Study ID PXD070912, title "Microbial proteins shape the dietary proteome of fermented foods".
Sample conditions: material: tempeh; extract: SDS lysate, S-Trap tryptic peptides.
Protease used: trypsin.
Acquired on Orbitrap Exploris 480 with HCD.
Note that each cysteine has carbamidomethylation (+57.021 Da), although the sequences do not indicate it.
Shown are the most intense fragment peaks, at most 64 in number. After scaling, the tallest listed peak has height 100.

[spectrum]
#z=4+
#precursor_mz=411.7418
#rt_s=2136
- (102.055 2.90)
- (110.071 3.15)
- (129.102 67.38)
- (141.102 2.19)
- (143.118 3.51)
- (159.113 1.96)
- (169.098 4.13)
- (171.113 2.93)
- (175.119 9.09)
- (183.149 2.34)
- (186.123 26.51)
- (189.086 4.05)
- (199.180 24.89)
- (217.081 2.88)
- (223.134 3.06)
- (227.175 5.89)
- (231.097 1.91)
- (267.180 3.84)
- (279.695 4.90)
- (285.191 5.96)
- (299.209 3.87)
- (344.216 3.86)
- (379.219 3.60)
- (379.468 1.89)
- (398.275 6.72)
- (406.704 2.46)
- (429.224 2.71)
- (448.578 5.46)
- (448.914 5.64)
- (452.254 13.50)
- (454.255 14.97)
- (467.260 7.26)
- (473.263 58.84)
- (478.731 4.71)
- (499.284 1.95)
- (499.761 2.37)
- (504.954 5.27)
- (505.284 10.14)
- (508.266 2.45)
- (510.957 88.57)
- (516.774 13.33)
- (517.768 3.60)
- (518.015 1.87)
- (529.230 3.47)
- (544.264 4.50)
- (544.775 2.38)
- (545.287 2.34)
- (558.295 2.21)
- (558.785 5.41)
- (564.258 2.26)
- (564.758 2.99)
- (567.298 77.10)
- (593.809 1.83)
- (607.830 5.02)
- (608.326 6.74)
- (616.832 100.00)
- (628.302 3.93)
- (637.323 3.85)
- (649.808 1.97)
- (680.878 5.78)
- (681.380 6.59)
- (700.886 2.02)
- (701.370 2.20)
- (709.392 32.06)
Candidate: ILGKVTESEEVKRR
Match confidence: firm, 99%
Modified residues: none
Chemical formula: C70H126N22O23
Calculated monoisotopic mass: 1642.9366 Da
Error: +0.9 ppm
Share of listed intensity explained: 75%
Cleavages seen: 10 of 13
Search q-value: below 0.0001
Ion assignments: {"102.055": "imm. E", "143.118": "internal LG-28", "171.113": "internal LG", "175.119": "y1", "186.123": "internal GK", "189.086": "internal ES-28", "199.180": "a2", "217.081": "internal ES", "227.175": "b2", "231.097": "internal TE", "279.695": "y4^2", "285.191": "internal GKV", "299.209": "internal LGK", "344.216": "y5^2", "398.275": "internal LGKV", "452.254": "y7^2", "454.255": "y11^3", "473.263": "y12^3", "508.266": "y8-17^2", "510.957": "y13^3", "516.774": "y8^2", "558.295": "y9-18^2", "558.785": "y9-17^2", "567.298": "y9^2", "607.830": "y10-18^2", "608.326": "y10-18^2+i", "616.832": "y10^2", "680.878": "y11^2", "681.380": "y11^2+i", "709.392": "y12^2"}